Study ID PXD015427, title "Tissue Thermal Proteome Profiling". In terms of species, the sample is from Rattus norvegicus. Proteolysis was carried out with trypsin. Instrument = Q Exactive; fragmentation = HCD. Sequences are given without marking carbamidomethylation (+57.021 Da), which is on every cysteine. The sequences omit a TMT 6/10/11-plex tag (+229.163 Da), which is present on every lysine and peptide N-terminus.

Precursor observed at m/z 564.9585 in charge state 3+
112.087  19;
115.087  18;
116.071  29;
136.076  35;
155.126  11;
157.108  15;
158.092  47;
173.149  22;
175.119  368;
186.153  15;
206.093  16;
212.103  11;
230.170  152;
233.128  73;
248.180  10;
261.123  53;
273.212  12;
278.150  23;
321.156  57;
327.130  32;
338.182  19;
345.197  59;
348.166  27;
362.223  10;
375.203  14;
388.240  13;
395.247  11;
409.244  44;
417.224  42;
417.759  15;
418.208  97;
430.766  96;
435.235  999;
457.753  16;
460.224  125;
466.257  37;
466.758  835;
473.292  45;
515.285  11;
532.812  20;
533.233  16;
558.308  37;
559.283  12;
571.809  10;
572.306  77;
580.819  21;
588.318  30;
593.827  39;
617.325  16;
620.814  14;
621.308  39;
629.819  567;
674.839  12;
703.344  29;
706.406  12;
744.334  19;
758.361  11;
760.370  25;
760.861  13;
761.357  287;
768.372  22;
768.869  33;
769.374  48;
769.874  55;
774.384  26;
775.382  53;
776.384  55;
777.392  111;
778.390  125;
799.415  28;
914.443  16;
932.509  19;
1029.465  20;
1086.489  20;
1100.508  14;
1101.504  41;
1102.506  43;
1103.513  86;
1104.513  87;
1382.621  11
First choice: DDKDPNDPYR (prob. 99%)
Mods: only the fixed ones; Elemental formula: C67[13C]8H115N17[15N]2O25; Theoretical neutral mass: 1691.8521 Da; Intensity explained: 74%; Bond coverage: 9 of 9; Taxon: Rattus norvegicus; Neutral mass: 1691.854 Da; Peptide ends: one end was not made by the enzyme; Order not fixed by the main ion series: none
Fragment assignments:
* 112.087 = imm R-NH3
* 136.076 = imm Y
* 157.108 = y1-H2O
* 158.092 = y1-NH3
* 175.119 = y1
* 212.103 = PN internal
* 230.170 = intact tag
* 233.128 = PY-CO internal
* 261.123 = PY internal
* 321.156 = y2-NH3
* 327.130 = DPN internal
* 338.182 = y2
* 345.197 = b1
* 409.244 = b3(2+)
* 417.224 = y3-H2O
* 418.208 = y3-NH3
* 435.235 = y3
* 457.753 = b4-H2O(2+)
* 460.224 = b2
* 466.758 = b4(2+)
* 473.292 = DK internal
* 515.285 = b5(2+)
* 533.233 = y4-NH3
* 559.283 = p-NH3(3+)
* 572.306 = b6(2+)
* 588.318 = DKD internal
* 617.325 = y8(2+)
* 620.814 = b7-H2O(2+)
* 621.308 = b7-NH3(2+)
* 629.819 = b7(2+)
* 674.839 = y9(2+)
* 744.334 = y6-NH3
* 761.357 = y6
* 932.509 = b4